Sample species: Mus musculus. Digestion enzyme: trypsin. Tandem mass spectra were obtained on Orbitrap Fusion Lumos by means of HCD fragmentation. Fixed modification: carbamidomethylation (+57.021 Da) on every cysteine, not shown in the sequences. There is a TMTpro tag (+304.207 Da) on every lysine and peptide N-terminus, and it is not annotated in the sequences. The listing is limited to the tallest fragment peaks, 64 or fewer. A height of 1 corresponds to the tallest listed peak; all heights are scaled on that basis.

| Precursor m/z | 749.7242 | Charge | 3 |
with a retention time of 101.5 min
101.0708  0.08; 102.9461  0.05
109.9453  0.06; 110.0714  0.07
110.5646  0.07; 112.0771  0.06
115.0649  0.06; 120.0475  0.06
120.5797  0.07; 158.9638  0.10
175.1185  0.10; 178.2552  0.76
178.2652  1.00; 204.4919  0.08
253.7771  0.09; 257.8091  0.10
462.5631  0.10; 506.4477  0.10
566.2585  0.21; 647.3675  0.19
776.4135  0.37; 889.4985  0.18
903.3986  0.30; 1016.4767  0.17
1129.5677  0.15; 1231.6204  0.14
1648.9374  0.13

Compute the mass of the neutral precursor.
M = (m/z − 1.00728) × 3 = 2246.151 Da.

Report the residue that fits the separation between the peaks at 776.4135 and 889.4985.
That is a gap of 113.0850, so it matches leucine or isoleucine (L/I) (residue mass 113.0841).

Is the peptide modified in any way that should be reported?
Yes. The peptide carries the following: deamidation on N15.

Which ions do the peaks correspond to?
y1 +R 175.1185, y4 +FEN[+0.9840] 566.2585, y7 +EAH 903.3986, y8 +I 1016.4767, y9 +L 1129.5677, b3 +DLN 647.3675, b4 +E 776.4135, b5 +L 889.4985, Imm-Q 101.0708, Imm-H 110.0714

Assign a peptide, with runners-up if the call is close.
DLNELQTLIEAHFEN[+0.9840]R
Estimated probability: 0.90

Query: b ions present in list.
b3, b4 and b5.

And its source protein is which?
Troponin T, cardiac muscle (Tnnt2, P50752), residues 111 to 126.

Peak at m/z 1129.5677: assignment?
The peak at m/z 1129.5677 comes from y9, that is, the last 9 residues (LIEAHFENR), charge 1+.